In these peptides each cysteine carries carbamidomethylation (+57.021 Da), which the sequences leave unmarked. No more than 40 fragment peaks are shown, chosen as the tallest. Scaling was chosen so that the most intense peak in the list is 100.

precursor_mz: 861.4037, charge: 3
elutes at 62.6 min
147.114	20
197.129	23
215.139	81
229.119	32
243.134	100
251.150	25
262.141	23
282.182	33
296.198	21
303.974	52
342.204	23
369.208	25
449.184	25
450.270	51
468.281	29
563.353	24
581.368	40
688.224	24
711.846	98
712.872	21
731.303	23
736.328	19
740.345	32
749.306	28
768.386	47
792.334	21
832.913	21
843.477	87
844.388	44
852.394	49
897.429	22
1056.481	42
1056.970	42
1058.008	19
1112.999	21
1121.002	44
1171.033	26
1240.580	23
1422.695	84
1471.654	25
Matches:
1. ELVEGDM[Oxidation]QELPEQLQEHAVEDK, 90%
PTMs: oxidation on M7 | Chemical formula: C108H172N28O43S | Monoisotopic mass: 2581.1854 Da | Matched intensity: 39% | From protein: Scaffold attachment factor B1 (A0AAA9TEU1) | Location: 163-184 | Protein's organism: Bos taurus | Observed mass: 2581.189 Da | Order not shown by the fragments: E1-L2, G5-Q8, P11-E20
Labelled peaks:
147.114	20 "y1+"
197.129	23 "none"
215.139	81 "a2+"
229.119	32 "none"
243.134	100 "b2+"
251.150	25 "none"
262.141	23 "y2+"
282.182	33 "none"
296.198	21 "none"
303.974	52 "none"
342.204	23 "b3+"
369.208	25 "none"
449.184	25 "none"
450.270	51 "none"
468.281	29 "none"
563.353	24 "none"
581.368	40 "none"
688.224	24 "none"
711.846	98 "y12++"
712.872	21 "none"
731.303	23 "none"
736.328	19 "none"
740.345	32 "none"
749.306	28 "none"
768.386	47 "y13++"
792.334	21 "none"
832.913	21 "y14++"
843.477	87 "none"
844.388	44 "none"
852.394	49 "none"
897.429	22 "none"
1056.481	42 "y18++"
1056.970	42 "none"
1058.008	19 "none"
1112.999	21 "none"
1121.002	44 "y19++"
1171.033	26 "none"
1240.580	23 "none"
1422.695	84 "y12+"
1471.654	25 "none"

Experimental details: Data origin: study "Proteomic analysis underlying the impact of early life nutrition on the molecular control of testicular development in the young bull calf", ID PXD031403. This sample is of Bos taurus origin. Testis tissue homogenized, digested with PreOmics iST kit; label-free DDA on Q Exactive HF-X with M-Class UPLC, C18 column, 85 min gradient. Sample conditions: material: testes parenchyma. Protease: trypsin. The data were collected using HCD fragmentation.